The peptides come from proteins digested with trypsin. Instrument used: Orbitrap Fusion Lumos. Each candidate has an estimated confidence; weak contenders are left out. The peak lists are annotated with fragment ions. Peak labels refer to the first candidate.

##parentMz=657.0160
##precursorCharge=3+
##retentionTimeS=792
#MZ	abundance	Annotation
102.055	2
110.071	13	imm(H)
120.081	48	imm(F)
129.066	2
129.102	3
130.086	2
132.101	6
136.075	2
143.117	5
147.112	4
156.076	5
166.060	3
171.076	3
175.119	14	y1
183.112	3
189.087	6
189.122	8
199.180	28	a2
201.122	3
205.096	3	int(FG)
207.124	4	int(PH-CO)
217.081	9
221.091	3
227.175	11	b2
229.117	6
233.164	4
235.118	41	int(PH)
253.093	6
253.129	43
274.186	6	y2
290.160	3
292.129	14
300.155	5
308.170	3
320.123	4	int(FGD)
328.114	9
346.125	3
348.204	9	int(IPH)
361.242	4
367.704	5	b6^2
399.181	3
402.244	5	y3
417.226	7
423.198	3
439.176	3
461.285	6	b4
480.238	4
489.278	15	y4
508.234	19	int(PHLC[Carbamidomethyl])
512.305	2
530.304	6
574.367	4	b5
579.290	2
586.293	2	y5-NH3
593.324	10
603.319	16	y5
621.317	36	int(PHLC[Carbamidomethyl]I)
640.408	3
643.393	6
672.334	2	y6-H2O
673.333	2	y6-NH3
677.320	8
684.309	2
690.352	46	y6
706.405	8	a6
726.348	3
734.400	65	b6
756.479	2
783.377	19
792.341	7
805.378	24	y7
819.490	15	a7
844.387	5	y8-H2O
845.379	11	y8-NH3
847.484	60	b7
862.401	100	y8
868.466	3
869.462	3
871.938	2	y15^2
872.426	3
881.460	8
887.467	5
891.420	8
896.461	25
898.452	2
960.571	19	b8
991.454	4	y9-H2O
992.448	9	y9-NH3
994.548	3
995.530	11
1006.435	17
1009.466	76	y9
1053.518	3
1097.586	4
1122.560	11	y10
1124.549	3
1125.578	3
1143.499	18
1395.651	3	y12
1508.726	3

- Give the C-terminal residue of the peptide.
  Residue: arginine (R).

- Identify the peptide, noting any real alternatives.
  - LIPHLC[Carbamidomethyl]ILFGDSNSQVR (99%)